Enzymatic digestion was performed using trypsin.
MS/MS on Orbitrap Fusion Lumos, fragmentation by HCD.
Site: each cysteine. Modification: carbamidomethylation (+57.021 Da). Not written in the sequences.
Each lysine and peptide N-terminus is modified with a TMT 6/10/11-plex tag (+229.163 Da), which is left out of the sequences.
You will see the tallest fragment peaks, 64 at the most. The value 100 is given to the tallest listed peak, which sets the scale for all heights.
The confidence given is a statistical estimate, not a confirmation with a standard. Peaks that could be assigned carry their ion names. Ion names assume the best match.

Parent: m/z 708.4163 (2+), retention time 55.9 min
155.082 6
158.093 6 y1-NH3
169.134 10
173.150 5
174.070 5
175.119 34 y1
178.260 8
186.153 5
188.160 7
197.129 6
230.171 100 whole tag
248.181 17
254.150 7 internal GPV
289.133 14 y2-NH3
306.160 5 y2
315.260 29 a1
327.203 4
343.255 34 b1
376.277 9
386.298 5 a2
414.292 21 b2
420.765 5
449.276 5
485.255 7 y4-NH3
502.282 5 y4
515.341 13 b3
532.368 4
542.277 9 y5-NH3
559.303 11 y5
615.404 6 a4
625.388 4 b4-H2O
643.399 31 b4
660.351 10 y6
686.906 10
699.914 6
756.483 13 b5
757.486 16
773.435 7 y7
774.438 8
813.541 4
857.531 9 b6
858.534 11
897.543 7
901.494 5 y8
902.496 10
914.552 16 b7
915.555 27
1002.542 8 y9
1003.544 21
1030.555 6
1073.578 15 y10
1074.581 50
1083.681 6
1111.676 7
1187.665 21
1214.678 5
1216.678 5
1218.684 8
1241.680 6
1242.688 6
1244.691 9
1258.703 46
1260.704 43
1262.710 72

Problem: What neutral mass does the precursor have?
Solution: 1414.818 Da [(m/z − 1.00728) × 2].

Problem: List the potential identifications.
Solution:
1. LATQLTGPVMR, probability 0.99

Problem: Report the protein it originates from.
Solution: Large ribosomal subunit protein eL13 (RPL13, Q9Z313), residues 146 to 156; the same sequence is also encoded elsewhere (other genes: 3).